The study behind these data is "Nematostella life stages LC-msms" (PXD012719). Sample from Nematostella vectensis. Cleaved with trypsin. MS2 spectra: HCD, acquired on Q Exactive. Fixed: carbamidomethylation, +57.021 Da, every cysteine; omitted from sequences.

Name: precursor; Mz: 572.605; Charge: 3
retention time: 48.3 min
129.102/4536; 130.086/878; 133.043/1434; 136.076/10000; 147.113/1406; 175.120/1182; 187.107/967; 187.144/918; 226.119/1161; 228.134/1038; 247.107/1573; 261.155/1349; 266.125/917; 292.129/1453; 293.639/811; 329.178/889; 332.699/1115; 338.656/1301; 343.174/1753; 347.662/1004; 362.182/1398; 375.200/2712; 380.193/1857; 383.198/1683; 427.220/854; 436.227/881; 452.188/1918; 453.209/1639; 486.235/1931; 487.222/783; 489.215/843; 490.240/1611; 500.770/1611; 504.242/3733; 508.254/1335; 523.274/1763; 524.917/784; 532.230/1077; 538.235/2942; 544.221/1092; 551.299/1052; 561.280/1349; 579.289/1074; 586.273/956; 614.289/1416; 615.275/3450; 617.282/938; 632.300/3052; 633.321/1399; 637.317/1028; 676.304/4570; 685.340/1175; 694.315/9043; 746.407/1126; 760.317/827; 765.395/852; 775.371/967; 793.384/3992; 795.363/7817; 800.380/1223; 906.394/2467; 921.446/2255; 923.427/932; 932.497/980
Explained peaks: 147.11 y1 +K | 261.16 y2 +N | 375.20 y3 +N | 504.24 y4 +E | 632.30 y5 +Q | 795.36 y6 +Y | 923.43 y7 +Q | 380.19 b3 +ELH | 508.25 b4 +Q | 579.29 b5 +A | 694.32 b6 +D | 347.66 b6^2+ | 793.38 b7 +V | 921.45 b8 +Q | 129.10 y1-18 | 130.09 y1-17 | 486.24 y4-18 | 614.29 y5-18 | 615.28 y5-17 | 906.39 y7-17 | 453.21 y7-18^2+ | 362.18 b3-18 | 490.24 b4-18 | 561.28 b5-18 | 676.30 b6-18 | 338.66 b6-18^2+ | 775.37 b7-18 | 765.40 a7 | 228.13 int. VQ | 266.13 int. HQ | 292.13 int. QY | 452.19 int. HQAD | 136.08 imm. Y
Call: ELHQADVQYQENNK
Confidence: 0.99
Close rivals: n/a
Formula: C72H110N22O27
Calculated mass: 1714.7911 Da
Explained intensity: 70%
Cleavages seen: 11 of 13
Organism: Nematostella vectensis
Measured neutral mass: 1714.793 Da
Order taken from the database: E1-H3